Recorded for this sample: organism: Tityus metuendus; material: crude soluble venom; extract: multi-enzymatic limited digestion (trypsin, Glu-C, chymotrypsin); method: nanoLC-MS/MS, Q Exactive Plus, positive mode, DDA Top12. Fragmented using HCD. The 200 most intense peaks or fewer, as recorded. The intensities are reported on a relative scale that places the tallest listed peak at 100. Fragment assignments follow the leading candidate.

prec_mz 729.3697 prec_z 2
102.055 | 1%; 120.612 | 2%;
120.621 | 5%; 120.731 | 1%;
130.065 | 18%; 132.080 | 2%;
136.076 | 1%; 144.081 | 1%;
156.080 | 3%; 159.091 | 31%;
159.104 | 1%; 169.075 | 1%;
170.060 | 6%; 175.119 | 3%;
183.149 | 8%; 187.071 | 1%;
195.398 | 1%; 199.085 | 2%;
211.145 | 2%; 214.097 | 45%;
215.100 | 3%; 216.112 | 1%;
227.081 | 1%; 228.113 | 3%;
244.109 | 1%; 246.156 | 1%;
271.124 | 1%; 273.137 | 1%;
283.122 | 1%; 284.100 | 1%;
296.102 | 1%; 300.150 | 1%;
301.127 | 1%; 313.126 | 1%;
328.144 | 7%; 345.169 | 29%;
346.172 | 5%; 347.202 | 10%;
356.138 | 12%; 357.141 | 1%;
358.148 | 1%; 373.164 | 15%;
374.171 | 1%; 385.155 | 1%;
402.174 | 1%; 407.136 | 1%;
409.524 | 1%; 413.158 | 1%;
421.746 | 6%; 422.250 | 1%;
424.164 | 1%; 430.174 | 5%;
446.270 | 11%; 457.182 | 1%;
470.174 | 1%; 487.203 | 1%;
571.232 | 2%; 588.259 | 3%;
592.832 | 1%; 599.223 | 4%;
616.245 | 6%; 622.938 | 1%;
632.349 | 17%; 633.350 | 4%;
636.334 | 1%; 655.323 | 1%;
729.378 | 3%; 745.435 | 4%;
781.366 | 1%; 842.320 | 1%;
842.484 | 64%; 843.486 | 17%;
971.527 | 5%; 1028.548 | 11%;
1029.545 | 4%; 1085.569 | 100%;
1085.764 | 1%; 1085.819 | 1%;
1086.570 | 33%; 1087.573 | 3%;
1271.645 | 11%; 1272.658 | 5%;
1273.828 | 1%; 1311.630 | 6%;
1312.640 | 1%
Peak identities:
175.119 y1 +R
246.156 y2 +A
347.202 y3 +T
446.270 y4 +V
632.349 y5 +W
745.435 y6 +I
842.484 y7 +P
421.746 y7++
971.527 y8 +E
1028.548 y9 +G
1085.569 y10 +G
1271.645 y11 +W
373.164 b2 +WW
487.203 b4 +GG
616.245 b5 +E
345.169 a2
183.149 int(PI-CO)
187.071 int(GE)
211.145 int(PI)
216.112 int(WG-CO)
244.109 int(WG)
301.127 int(WGG)
102.055 imm(E)
159.091 imm(W)
346.172 a2 isotope
374.171 b2 isotope
422.250 y7++ isotope
633.350 y5 isotope
843.486 y7 isotope
1029.545 y9 isotope
1086.570 y10 isotope
1087.573 y10 2nd isotope
1272.658 y11 isotope
Candidate: WWGGEPIWVTAR (99%)
Formula: C71H96N18O16 | Explained intensity: 72% | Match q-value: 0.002 | Precursor neutral mass: 1456.725 Da